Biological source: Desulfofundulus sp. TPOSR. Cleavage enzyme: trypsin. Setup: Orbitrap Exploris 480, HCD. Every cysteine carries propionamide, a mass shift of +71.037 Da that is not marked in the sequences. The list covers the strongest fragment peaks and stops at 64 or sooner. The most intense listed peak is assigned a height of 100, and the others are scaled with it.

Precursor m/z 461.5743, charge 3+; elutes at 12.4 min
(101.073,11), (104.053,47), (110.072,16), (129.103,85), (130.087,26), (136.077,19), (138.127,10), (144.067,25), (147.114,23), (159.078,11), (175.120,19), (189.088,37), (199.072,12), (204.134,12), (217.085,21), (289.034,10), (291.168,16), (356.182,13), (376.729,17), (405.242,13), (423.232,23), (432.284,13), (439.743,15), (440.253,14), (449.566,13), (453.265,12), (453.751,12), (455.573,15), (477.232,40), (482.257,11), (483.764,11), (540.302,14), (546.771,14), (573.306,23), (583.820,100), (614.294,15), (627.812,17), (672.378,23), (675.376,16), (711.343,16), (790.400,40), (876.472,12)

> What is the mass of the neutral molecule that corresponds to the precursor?
1381.701 Da = 3 × (m/z − 1.00728).

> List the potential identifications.
DTSLRVPHGESGK
P(correct): 0.99
Other possibilities: n/a

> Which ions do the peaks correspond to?
y11 2+ at 583.820, y1-H2O at 129.103, y5 at 477.232, a2 at 189.088, y1-NH3 at 130.087, b5 at 573.306, b6 at 672.378, y12 3+ at 423.232, y1 at 147.114, b2 at 217.085, y7 at 711.343, y3 at 291.168, imm H at 110.072, p-H2O 3+ at 455.573, y6 at 614.294, y10 2+ at 540.302, b10 2+ at 546.771, y7 2+ at 356.182, y2 at 204.134, b8 2+ at 453.751, b2-H2O at 199.072, y9 2+ at 483.764, b9 2+ at 482.257